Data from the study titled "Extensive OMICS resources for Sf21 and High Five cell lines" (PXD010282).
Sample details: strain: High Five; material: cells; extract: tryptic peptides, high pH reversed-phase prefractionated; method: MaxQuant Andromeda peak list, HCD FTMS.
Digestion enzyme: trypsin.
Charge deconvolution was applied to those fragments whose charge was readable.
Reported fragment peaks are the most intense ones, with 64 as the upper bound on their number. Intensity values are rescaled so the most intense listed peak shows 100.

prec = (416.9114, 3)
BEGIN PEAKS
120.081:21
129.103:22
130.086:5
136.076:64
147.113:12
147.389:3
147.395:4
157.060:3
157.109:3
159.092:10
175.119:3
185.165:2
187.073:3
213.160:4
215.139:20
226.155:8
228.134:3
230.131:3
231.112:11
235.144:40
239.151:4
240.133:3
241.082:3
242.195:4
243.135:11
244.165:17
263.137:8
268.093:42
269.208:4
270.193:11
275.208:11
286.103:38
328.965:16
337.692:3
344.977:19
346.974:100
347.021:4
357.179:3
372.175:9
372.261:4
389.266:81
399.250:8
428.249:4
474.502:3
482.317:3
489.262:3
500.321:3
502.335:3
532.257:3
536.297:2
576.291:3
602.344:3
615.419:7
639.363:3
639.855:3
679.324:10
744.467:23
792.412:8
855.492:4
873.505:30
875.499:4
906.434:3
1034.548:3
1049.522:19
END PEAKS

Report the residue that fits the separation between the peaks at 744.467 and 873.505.
The two peaks differ by 129.038; this matches glutamate (E), residue mass 129.043.

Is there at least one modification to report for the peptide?
None to report.

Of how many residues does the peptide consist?
10 residues in total.

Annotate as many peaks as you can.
{"147.113": "y1", "275.208": "y2", "502.335": "y4", "615.419": "y5", "744.467": "y6", "873.505": "y7", "263.137": "b2", "129.103": "y1-H2O", "130.086": "y1-NH3", "855.492": "y7-H2O", "428.249": "y7-H2O++", "235.144": "a2", "357.179": "int ELN", "372.175": "int LEE", "136.076": "immonium Y"}

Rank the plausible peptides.
YVLEELNIKK
Chance of being right: 99%

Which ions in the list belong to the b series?
b2.

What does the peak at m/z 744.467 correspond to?
Ion y6 is the peak at m/z 744.467: the last 6 residues (ELNIKK), charge 1+.